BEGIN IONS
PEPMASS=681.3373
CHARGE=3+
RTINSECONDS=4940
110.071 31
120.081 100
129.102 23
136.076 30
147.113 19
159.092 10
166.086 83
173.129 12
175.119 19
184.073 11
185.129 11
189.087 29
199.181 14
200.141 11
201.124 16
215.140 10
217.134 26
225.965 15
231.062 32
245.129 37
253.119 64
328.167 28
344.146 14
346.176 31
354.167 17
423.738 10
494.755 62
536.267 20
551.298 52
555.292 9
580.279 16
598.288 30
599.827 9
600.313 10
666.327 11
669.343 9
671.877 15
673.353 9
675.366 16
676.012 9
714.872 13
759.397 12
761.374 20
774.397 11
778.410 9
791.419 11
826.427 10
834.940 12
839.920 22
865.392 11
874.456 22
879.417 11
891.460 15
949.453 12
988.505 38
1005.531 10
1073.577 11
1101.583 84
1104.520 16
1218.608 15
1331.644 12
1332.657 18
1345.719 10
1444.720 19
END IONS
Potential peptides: {"DDIPPGHFPGAINLPFTSF": "99%"}
Intensity explained: 39%; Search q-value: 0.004; Observed mass: 2040.990 Da; Peptide ends: one end was not made by the enzyme; Residues the ladder does not order: P4-A11, I12-N13, P15-F16
Annotated peaks: immonium H (110.071) | immonium F (120.081) | y1 (166.086) | b2 (231.062) | y2 (253.119) | internal PFT-H2O (328.167) | b3 (344.146) | internal PFT (346.176) | y3 (354.167) | internal PPGHF (536.267) | y5-H2O (580.279) | y5 (598.288) | b13++ (666.327) | b11 (1104.520) | b13 (1331.644) | b13 iso1 (1332.657) | b14 (1444.720)

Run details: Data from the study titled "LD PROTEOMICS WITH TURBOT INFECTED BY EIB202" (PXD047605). The sample was sourced from Scophthalmus maximus. Experimental condition: material: liver lipid droplets; time: 48 hours post-injection; treatment: PBS injection (control). Digestion enzyme: trypsin. Setup: Q Exactive HF, HCD.